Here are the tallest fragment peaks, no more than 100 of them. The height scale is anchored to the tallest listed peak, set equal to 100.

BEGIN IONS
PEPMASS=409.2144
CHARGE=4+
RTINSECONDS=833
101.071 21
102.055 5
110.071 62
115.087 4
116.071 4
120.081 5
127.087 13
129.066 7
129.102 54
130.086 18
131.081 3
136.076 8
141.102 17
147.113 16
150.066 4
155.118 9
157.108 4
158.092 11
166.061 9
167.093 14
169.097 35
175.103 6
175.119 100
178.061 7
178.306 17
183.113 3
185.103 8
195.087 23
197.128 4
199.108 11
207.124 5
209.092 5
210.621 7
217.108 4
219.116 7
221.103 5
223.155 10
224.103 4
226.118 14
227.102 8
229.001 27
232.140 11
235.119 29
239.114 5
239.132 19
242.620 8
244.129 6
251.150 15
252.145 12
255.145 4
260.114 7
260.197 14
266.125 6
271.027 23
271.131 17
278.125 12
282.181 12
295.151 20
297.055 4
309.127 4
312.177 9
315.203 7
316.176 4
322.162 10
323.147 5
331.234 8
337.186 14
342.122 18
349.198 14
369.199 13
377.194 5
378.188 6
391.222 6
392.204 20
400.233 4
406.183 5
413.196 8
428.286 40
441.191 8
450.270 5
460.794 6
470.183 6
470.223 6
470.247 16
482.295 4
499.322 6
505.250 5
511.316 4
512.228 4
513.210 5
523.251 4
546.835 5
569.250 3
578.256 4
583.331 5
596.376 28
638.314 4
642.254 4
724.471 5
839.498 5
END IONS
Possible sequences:
1. GAGHM(ox)VPEDKPAPALK 99%
Calculated monoisotopic mass: 1632.8294 Da | Mass error: -0.5 ppm | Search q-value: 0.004 | Residues the ladder does not order: G1-A2, G3-H4, P7-E8
Peaks accounted for: 110.07 [imm H], 129.10 [y1-H2O], 428.29 [y4], 596.38 [y6], 101.07 [a2], 295.15 [a4], 342.12 [int GHM(ox)], 130.09 [y1-NH3], 147.11 [y1], 337.19 [int PAPA], 260.20 [y2], 282.18 [int PAL], 158.09 [a3], 441.19 [int GHM(ox)V], 331.23 [y3], 129.07 [b2], 499.32 [y5], 266.13 [int AGH], 470.22 [int PEDK], 470.18 [b5], 450.27 [int PAPAL], 102.06 [imm E], 323.15 [b4], 406.18 [b5-CH4SO], 839.50 [y8], 505.25 [b6-CH4SO], 724.47 [y7], 638.31 [int PEDKPA], 482.30 [y5-NH3], 569.25 [b6]
Likely co-fragmented peptide: HLM(ox)DELTHGR, 3+, precursor 408.86. Ions: 175.12 [y1], 232.14 [y2], 251.15 [b2], 369.20 [y3], 470.25 [y4], 513.21 [b4], 583.33 [y5], 642.25 [b5]

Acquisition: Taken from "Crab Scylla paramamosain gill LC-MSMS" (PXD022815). Sample from Scylla paramamosain. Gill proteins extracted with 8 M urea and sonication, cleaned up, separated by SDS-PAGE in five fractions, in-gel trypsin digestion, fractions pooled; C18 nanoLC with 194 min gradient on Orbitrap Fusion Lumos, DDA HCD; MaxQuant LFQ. Protease for the digest: trypsin. The instrument in this experiment was Orbitrap Fusion Lumos; ions were fragmented by HCD.